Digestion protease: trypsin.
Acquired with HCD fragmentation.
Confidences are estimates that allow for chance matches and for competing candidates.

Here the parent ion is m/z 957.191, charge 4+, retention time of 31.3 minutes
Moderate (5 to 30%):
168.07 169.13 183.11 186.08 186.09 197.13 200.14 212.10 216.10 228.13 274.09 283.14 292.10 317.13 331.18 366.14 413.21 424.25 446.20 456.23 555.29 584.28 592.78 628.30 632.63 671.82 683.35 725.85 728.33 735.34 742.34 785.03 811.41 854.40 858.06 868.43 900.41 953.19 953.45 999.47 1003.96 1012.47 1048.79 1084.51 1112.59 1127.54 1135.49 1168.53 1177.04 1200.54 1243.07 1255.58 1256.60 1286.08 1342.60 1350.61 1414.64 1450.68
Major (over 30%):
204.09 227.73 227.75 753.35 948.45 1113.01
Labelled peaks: 948.45: y18(2+), 1113.01: y22(2+), 753.35: y6, 200.14: a2, 854.40: y7, 1168.53: y23-NH3(2+), 1450.68: y13, 1177.04: y23(2+), 228.13: b2, 725.85: y13(2+), 169.13: internal VP-CO, 413.21: y3, 953.45: y8, 811.41: b8, 456.23: internal PVMQ, 1084.51: y21(2+), 683.35: b6, 999.47: b10, 735.34: y6-H2O, 197.13: internal VP, 186.09: internal QG, 1255.58: b13, 1286.08: y25(2+), 1127.54: b11, 868.43: b9, 785.03: y23(3+), 446.20: internal PGGFS, 1012.47: y19(2+), 900.41: y27(3+), 632.63: y18(3+), 424.25: b4, 212.10: internal PGG, 1003.96: y19-NH3(2+), 317.13: internal MQG, 555.29: b5, 742.34: y22(3+), 283.14: internal QPG, 216.10: internal SQ
Call: QVPVMQGAGMQGASMQGGSQPGGFSPGQSQVTPQDHEK (good)
Theoretical neutral mass: 3824.7305 Da; Bond coverage: 19 of 37; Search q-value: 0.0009; Measured neutral mass: 3824.735 Da